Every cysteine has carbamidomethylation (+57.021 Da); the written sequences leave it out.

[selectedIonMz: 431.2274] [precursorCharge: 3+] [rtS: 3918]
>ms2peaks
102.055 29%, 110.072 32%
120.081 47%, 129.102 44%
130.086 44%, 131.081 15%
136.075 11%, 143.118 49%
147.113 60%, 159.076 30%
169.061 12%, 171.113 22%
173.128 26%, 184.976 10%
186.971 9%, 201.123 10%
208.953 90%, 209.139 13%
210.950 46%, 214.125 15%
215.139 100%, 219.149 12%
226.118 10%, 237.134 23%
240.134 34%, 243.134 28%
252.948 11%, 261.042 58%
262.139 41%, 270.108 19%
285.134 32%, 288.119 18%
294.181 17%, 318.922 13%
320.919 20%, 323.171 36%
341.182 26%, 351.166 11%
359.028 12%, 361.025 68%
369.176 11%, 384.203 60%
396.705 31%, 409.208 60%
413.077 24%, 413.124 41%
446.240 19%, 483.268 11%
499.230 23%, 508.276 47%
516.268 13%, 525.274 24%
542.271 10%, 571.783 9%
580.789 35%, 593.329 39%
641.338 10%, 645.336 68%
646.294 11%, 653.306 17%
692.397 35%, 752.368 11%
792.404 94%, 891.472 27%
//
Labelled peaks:
147.113,y1+
262.139,y2+
409.208,y3+
508.276,y4+
645.336,y5+
323.171,y5++
792.404,y6+
396.705,y6++
891.472,y7+
446.240,y7++
525.274,y9++
243.134,b2+
129.102,y1-H2O+
130.086,y1-NH3+
516.268,y9-H2O++
580.789,y10-H2O++
215.139,a2+
131.081,internal GT-CO
159.076,internal GT
173.128,internal TV-CO
201.123,internal TV
209.139,internal HV-CO
237.134,internal HV
270.108,internal EGT-H2O
285.134,internal FH
288.119,internal EGT
384.203,internal VFH
483.268,internal VFHV
499.230,internal HVFD
102.055,Imm-E
110.072,Imm-H
120.081,Imm-F
Putative IDs:
  IEGTVFHVFDK - 0.99
Mods: none | Formula: C61H90N14O17 | Calculated mass: 1290.6608 Da | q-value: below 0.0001 | Protein match: Exosome complex exonuclease RRP44 (Dis3, Q9CSH3) | Residues: 896-906 | Protein's organism: Mus musculus | Observed mass: 1290.660 Da | Order not fixed by the main ion series: I1-E2, G3-T4

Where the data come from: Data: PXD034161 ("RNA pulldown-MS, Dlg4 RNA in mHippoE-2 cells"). Organism: Mus musculus. The sample: strain: mHippoE-2; material: hippocampal cell line lysate; extract: RNA pulldown, streptavidin-agarose, biotin elution. Protease: trypsin. Spectrometer: Q Exactive HF.